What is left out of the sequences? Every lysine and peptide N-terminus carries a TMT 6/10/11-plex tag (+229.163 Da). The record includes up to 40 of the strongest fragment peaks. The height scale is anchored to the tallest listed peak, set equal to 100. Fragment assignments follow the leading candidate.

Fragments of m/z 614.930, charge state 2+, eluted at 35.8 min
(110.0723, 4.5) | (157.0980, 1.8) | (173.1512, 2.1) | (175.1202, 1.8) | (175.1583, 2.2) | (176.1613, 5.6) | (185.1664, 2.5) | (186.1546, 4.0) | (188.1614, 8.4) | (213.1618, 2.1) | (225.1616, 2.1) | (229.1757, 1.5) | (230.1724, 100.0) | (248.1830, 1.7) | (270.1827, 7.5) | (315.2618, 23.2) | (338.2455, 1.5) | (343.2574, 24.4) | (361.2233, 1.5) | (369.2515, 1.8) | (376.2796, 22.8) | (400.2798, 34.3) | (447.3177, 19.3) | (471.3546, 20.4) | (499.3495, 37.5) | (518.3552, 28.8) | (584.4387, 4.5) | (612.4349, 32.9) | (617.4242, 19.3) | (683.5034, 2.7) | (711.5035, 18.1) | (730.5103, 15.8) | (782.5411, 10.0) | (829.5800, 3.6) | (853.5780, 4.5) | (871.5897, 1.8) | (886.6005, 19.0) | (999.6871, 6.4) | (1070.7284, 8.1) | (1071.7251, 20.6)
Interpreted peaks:
y(1): 376.2796
y(2): 447.3177
y(3): 518.3552
y(4): 617.4242
y(5): 730.5103
y(6): 829.5800
y(7): 886.6005
b(1): 343.2574
b(2): 400.2798
b(3): 499.3495
b(4): 612.4349
b(5): 711.5035
b(6): 782.5411
b(7): 853.5780
a(1): 315.2618
a(3): 471.3546
a(4): 584.4387
int GV: 157.0980
int VL-CO: 185.1664
int VL: 213.1618
int GVL: 270.1827
int GVLV: 369.2515
cleaved tag: 230.1724
Likeliest peptide: IGVLVAAK
Estimated probability: 99%
Modifications: only the fixed ones
Elemental formula: C52[13C]8H107N11[15N]2O13
Backbone bonds with an ion: 7 of 7

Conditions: Enzymatic digestion was performed using trypsin. Peptide fragmentation: HCD.